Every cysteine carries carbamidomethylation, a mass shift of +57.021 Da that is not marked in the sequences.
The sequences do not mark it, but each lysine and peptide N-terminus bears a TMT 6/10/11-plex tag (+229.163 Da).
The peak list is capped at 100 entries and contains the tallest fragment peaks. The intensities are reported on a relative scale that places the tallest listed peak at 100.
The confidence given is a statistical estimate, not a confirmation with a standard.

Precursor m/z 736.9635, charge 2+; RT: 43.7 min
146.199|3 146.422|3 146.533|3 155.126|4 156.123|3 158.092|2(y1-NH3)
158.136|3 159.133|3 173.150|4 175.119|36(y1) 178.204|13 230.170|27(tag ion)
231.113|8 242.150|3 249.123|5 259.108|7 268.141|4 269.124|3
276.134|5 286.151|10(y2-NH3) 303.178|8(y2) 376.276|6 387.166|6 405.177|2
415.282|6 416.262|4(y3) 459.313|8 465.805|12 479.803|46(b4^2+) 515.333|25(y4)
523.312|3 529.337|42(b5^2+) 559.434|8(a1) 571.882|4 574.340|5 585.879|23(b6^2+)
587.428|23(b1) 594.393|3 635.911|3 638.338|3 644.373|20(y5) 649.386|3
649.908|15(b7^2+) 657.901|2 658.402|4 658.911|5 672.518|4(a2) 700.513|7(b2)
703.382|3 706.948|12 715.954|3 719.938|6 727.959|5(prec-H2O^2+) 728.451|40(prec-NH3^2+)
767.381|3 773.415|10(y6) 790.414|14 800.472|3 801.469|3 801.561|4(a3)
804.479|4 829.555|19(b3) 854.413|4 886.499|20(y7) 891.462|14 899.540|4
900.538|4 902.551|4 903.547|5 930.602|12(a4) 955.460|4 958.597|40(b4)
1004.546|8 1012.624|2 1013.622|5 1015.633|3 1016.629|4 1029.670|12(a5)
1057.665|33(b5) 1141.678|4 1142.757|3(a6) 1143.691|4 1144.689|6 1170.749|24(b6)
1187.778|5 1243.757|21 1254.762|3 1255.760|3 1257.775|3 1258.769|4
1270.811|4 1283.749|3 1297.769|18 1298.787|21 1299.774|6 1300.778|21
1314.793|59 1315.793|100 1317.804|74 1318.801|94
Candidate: KIEEVIQR 99%
Calculated mass: 1471.9128 Da | Precursor error: -0.2 ppm | Intensity explained: 42% | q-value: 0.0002

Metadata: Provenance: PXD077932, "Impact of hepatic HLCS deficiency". The sample comes from Mus musculus. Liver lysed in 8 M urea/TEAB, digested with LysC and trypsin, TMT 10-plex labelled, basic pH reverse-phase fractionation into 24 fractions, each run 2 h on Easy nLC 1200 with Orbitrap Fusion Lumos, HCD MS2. Digestion enzyme: trypsin. Acquired on Orbitrap Fusion Lumos with HCD.